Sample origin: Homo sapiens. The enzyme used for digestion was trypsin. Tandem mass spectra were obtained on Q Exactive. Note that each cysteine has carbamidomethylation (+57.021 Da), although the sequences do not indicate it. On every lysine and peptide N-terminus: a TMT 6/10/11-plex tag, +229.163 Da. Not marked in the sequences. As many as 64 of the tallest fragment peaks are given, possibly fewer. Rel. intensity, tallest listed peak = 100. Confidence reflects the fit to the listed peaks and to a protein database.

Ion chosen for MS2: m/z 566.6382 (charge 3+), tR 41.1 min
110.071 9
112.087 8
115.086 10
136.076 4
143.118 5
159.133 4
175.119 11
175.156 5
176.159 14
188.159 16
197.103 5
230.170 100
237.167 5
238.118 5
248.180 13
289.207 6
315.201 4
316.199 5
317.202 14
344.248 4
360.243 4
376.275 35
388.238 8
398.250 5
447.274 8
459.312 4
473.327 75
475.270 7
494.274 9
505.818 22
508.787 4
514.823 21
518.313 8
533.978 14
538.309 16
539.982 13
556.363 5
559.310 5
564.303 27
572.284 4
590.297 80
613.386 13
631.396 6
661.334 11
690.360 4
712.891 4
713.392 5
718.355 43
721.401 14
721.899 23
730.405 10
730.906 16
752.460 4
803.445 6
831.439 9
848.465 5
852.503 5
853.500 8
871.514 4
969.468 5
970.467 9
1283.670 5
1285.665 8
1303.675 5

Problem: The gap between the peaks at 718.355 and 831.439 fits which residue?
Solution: The peaks are 113.084 apart, matching leucine or isoleucine (L/I) with residue mass 113.084.

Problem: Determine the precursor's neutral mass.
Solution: Mass (neutral) 1696.893 Da, computed as (m/z − 1.00728) × 3.

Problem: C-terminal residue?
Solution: Lysine [K].

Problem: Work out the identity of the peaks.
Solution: 376.275: y1 +K, 473.327: y2 +P, 237.167: y2++, 317.202: b1 +S, 388.238: b2 +A, 475.270: b3 +S, 590.297: b4 +D, 661.334: b5 +A, 718.355: b6 +G, 831.439: b7 +I, 494.274: b8++ +R, 556.363: y3-H3PO4, 613.386: y4-H3PO4, 505.818: y8-H3PO4++, 572.284: b4-H2O, 564.303: b10-H3PO4++, 289.207: a1, 360.243: a2, 447.274: a3, 690.360: a6, 803.445: a7, 533.978: parent-H3PO4+++, 398.250: int. AGIR, 112.087: R-NH3 immonium, 230.170: tag ion

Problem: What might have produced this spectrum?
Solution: SASDAGIRGT(+79.97)PK (secure)

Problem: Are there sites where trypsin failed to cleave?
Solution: The missed-cleavage count is 1, with no cut after R8.

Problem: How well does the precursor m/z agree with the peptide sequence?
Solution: We calculate m/z 566.6378, so the error is +0.8 ppm.

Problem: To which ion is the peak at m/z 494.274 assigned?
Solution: m/z 494.274 is b8++: the first 8 residues (SASDAGIR), charge 2+.